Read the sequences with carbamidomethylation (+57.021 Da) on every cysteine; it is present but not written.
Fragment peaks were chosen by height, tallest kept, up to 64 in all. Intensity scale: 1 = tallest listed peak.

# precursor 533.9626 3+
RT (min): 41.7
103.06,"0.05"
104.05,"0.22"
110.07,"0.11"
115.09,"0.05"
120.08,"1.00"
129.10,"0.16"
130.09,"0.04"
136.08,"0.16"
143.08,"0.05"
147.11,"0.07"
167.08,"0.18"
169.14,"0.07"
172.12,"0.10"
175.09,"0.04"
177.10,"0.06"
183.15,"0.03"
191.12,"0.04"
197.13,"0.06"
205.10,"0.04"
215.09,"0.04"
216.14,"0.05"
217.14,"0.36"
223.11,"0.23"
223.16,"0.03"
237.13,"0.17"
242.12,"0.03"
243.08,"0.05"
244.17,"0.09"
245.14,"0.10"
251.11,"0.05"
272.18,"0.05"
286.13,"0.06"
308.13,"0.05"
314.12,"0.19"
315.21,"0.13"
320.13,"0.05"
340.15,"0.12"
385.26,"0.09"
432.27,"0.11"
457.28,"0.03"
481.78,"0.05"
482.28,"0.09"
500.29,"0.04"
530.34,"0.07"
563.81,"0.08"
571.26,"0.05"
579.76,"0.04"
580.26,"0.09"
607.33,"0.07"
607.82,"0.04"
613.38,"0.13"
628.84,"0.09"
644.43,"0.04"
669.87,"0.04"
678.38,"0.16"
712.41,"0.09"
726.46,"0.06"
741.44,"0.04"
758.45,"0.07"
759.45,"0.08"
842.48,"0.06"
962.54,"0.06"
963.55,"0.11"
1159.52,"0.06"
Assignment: MIVNGDKTQIDLPR
Confidence: very high, 99%
Molecular formula: C68H118N20O22S
Calculated monoisotopic mass: 1598.8450 Da
Precursor mass error: +13.1 ppm
Explained intensity: 23%
Backbone bonds with an ion: 8 of 13
Precursor neutral mass: 1598.866 Da
Order taken from the database: M1-I2, N4-K7, P13-R14
Peak labels:
103.06,"0.05" "?"
104.05,"0.22" "imm. M"
110.07,"0.11" "?"
115.09,"0.05" "?"
120.08,"1.00" "?"
129.10,"0.16" "?"
130.09,"0.04" "?"
136.08,"0.16" "?"
143.08,"0.05" "?"
147.11,"0.07" "?"
167.08,"0.18" "?"
169.14,"0.07" "?"
172.12,"0.10" "?"
175.09,"0.04" "?"
177.10,"0.06" "?"
183.15,"0.03" "?"
191.12,"0.04" "?"
197.13,"0.06" "?"
205.10,"0.04" "?"
215.09,"0.04" "?"
216.14,"0.05" "?"
217.14,"0.36" "a2"
223.11,"0.23" "?"
223.16,"0.03" "?"
237.13,"0.17" "?"
242.12,"0.03" "?"
243.08,"0.05" "?"
244.17,"0.09" "?"
245.14,"0.10" "b2"
251.11,"0.05" "?"
272.18,"0.05" "y2"
286.13,"0.06" "?"
308.13,"0.05" "?"
314.12,"0.19" "?"
315.21,"0.13" "?"
320.13,"0.05" "?"
340.15,"0.12" "?"
385.26,"0.09" "y3"
432.27,"0.11" "?"
457.28,"0.03" "?"
481.78,"0.05" "?"
482.28,"0.09" "y4-H2O"
500.29,"0.04" "y4"
530.34,"0.07" "?"
563.81,"0.08" "?"
571.26,"0.05" "?"
579.76,"0.04" "?"
580.26,"0.09" "?"
607.33,"0.07" "?"
607.82,"0.04" "?"
613.38,"0.13" "y5"
628.84,"0.09" "y11^2"
644.43,"0.04" "?"
669.87,"0.04" "y12-NH3^2"
678.38,"0.16" "y12^2"
712.41,"0.09" "?"
726.46,"0.06" "?"
741.44,"0.04" "y6"
758.45,"0.07" "?"
759.45,"0.08" "?"
842.48,"0.06" "y7"
962.54,"0.06" "?"
963.55,"0.11" "?"
1159.52,"0.06" "?"

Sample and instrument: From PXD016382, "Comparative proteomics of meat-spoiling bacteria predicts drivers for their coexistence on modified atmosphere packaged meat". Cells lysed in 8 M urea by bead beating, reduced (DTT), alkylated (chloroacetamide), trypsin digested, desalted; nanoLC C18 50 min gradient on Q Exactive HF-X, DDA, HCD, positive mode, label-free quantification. Sample conditions: material: bacterial cells; medium: meat simulation medium; time: exponential growth phase. Protease for the digest: trypsin. Which instrument and fragmentation? Q Exactive HF-X and HCD.